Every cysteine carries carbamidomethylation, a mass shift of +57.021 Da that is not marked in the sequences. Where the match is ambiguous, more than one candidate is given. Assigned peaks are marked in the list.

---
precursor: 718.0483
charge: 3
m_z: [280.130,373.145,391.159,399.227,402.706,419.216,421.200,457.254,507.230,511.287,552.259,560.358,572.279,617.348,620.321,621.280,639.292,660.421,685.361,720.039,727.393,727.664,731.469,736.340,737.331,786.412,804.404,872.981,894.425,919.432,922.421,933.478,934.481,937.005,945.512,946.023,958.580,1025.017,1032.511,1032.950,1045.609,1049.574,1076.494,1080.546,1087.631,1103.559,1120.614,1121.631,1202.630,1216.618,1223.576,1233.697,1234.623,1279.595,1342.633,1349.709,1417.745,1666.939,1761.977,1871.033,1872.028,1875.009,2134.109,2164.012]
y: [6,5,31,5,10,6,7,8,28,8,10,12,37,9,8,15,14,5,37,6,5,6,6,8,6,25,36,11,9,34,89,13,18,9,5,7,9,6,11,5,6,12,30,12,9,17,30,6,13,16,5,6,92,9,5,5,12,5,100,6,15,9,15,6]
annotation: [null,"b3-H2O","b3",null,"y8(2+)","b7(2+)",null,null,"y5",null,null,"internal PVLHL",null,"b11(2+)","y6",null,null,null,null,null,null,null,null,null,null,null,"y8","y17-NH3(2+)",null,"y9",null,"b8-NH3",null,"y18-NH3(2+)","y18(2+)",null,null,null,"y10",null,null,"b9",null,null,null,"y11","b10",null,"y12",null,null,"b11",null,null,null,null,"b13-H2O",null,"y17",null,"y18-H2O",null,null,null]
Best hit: DFQPVLHLVALN[+0.9840]SPLSGGMR, 99%
PTMs: deamidation on N12 | Molecular formula: C96H154N26O28S | Error: +3.9 ppm | Bond coverage: 10 of 19 | Neutral mass: 2151.123 Da | Stretches of unproven order: D1-F2, P4-H7, S13-P14, S16-R20

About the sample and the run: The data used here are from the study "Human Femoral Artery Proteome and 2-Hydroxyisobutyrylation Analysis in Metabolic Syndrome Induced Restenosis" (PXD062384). organism=Homo sapiens. Enzyme: trypsin. For these measurements the instrument was timsTOF Pro. Charge deconvolution was applied to those fragments whose charge was readable.